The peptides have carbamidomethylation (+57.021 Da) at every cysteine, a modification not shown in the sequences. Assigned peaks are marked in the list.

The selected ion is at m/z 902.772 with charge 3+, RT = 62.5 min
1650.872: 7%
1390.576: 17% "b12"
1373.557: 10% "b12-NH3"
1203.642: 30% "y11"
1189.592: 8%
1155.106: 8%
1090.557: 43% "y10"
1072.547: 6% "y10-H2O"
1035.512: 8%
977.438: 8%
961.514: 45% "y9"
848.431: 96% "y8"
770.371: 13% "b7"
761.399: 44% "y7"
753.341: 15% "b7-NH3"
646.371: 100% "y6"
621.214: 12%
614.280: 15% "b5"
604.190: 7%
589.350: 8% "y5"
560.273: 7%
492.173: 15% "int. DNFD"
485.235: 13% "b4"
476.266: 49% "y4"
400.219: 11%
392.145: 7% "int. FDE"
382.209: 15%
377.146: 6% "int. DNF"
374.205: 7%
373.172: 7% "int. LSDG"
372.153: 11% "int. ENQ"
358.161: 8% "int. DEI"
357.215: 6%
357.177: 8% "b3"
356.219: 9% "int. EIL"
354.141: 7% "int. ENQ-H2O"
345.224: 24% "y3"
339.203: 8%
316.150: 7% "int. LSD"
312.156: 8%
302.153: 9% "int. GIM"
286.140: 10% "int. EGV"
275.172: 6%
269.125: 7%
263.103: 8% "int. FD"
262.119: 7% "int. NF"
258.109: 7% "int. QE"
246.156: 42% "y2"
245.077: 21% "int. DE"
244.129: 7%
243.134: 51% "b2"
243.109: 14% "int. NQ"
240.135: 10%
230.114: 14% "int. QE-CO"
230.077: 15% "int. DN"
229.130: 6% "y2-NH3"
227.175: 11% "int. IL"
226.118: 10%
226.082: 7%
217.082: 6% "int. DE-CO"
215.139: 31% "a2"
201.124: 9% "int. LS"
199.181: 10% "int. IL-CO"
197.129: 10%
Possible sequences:
1) IENQEGVDNFDEILELSDGIMVAR, 99%
Elemental formula: C115H184N30O43S
Bonds covered: 16 of 23
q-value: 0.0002
Protein match: Pyruvate kinase (pykF, A0A289G957)
Taxon: Vibrio anguillarum
Precursor neutral mass: 2705.294 Da

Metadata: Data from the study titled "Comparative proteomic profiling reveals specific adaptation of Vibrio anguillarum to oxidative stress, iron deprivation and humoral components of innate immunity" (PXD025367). The sample is from Vibrio anguillarum. Cultures in LB with 2% salt (LBs20) at 25°C harvested at several OD600 values or grown in M9va with salmon serum; pellet and secretome separated, bead homogenization, TCA precipitation, trypsin digestion, nanoLC-MS/MS on Ultimate 3000 with Q Exactive. Cleaved with trypsin. Spectra were recorded on Q Exactive using HCD fragmentation.